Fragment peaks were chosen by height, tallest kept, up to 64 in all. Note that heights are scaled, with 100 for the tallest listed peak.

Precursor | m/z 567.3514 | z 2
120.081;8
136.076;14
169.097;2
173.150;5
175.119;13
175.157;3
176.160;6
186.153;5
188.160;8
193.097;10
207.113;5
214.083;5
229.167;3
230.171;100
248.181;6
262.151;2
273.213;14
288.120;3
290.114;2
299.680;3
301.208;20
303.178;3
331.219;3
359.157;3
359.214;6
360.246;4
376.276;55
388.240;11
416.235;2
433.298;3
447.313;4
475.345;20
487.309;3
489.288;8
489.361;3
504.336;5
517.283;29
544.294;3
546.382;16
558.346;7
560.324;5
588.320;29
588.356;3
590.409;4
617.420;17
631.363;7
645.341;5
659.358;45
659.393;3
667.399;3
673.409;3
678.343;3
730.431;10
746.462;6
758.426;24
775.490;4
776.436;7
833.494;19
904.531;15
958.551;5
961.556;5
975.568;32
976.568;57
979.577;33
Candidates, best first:
- [TMT6plex]-ASEAAVK[TMT6plex] [99%]
PTMs: a TMT 6/10/11-plex tag on the N-terminus and a TMT 6/10/11-plex tag on K7
Error: +2.2 ppm
Intensity explained: 59%
Bond coverage: 6 of 6
Stretches of unproven order: none
Peaks accounted for: cleaved tag (230.171), a1+ (273.213), internal-SEA (288.120), b1+ (301.208), internal-SEAA (359.157), a2+ (360.246), y1+ (376.276), b2+ (388.240), y2+ (475.345), a3+ (489.288), b3+ (517.283), y3+ (546.382), precursor-H2O++ (558.346), a4+ (560.324), b4+ (588.320), y4+ (617.420), a5+ (631.363), b5+ (659.358), a6+ (730.431), y5+ (746.462), b6+ (758.426), y6+ (833.494)

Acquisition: Sample: Mus musculus. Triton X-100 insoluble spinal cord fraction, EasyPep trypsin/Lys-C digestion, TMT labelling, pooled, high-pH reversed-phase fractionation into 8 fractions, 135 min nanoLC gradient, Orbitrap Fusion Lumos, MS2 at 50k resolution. Experimental condition: material: spinal cord, Triton X-100 insoluble fraction; extract: 0.5% Triton X-100 insoluble fraction. enzyme=trypsin. The spectra were recorded on Orbitrap Fusion Lumos.